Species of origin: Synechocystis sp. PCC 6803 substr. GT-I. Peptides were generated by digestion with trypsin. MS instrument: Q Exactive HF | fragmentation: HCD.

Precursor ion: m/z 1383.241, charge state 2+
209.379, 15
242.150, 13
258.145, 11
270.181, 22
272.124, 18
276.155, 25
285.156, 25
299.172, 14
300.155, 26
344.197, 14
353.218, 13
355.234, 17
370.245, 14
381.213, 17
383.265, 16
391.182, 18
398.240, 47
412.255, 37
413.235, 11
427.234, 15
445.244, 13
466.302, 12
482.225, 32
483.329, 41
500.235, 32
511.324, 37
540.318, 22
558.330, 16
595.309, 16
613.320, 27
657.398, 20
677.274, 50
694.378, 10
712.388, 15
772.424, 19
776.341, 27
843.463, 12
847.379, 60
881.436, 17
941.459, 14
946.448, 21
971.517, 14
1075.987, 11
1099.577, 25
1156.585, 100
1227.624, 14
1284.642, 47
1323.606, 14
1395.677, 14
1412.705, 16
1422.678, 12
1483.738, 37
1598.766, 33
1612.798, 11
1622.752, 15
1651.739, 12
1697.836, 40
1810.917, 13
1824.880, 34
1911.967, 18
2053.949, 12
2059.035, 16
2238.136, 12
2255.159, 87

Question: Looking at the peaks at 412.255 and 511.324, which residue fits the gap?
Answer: Observed difference: 99.069. Matching residue: valine (V). Residue mass: 99.068.

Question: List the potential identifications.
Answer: {"ILQGVPVFTIVDAQGAPLVAVGNDN(deam)EK": "firm, 98%"}

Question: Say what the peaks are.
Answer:
m/z 276.155: y2
m/z 391.182: y3
m/z 677.274: y6
m/z 776.341: y7
m/z 847.379: y8
m/z 946.448: y9
m/z 1156.585: y11
m/z 1227.624: y12
m/z 1284.642: y13
m/z 1412.705: y14
m/z 1483.738: y15
m/z 1598.766: y16
m/z 1697.836: y17
m/z 1810.917: y18
m/z 1911.967: y19
m/z 2059.035: y20
m/z 2255.159: y22
m/z 355.234: b3
m/z 412.255: b4
m/z 511.324: b5
m/z 258.145: y2-H2O
m/z 1395.677: y14-NH3
m/z 2238.136: y22-NH3
m/z 483.329: a5
m/z 242.150: int. LQ
m/z 270.181: int. VAV
m/z 285.156: int. QGV
m/z 299.172: int. LQG
m/z 344.197: int. PVF
m/z 353.218: int. GVPV
m/z 383.265: int. LVAV
m/z 398.240: int. LQGV
m/z 445.244: int. PVFT
m/z 558.330: int. PVFTI
m/z 657.398: int. PVFTIV

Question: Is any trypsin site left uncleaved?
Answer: There are none.

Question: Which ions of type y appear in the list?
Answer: y2, y3, y6, y7, y8, y9, y11, y12, y13, y14, y15, y16, y17, y18, y19, y20 and y22.